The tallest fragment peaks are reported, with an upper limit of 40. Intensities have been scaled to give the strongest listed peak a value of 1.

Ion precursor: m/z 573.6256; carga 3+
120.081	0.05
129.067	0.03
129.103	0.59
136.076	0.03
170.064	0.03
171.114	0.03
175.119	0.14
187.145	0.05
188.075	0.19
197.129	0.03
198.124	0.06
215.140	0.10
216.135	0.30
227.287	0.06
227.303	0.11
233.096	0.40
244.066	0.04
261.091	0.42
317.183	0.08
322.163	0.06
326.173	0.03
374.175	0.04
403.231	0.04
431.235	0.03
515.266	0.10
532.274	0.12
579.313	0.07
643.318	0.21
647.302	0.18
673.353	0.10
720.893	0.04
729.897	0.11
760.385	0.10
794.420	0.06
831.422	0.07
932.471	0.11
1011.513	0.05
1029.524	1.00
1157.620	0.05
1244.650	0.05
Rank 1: MEITSKPTALDELDR
Posterior probability: 0.99
Molecular formula: C72H123N19O27S
Calculated mass: 1717.8557 Da
Intensity explained: 72%
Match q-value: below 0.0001
Neutral mass: 1717.855 Da
Stretches of unproven order: L13-D14
Interpreted peaks: 175.119 y1 | 187.145 int IT-CO | 197.129 int IT-H2O | 198.124 int SK-H2O | 215.140 int IT | 216.135 int SK | 233.096 a2 | 261.091 b2 | 317.183 int TSK | 374.175 b3 | 403.231 y3 | 515.266 y9^2 | 532.274 y4 | 579.313 y10^2 | 647.302 y5 | 673.353 y12^2 | 720.893 y13-H2O^2 | 729.897 y13^2 | 760.385 y6 | 794.420 y14^2 | 831.422 y7 | 932.471 y8 | 1011.513 y9-H2O | 1029.524 y9 | 1157.620 y10 | 1244.650 y11

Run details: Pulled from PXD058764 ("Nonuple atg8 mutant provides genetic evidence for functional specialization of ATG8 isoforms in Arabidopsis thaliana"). This sample is of Arabidopsis thaliana origin. Recorded for this sample: strain: Col-0; material: seedlings, 7-day-old; extract: streptavidin pull-down of biotinylated proteins, on-bead trypsin digest. The digest was prepared with trypsin. Mass spectrometer: Orbitrap Exploris 480. Fragmentation method: HCD.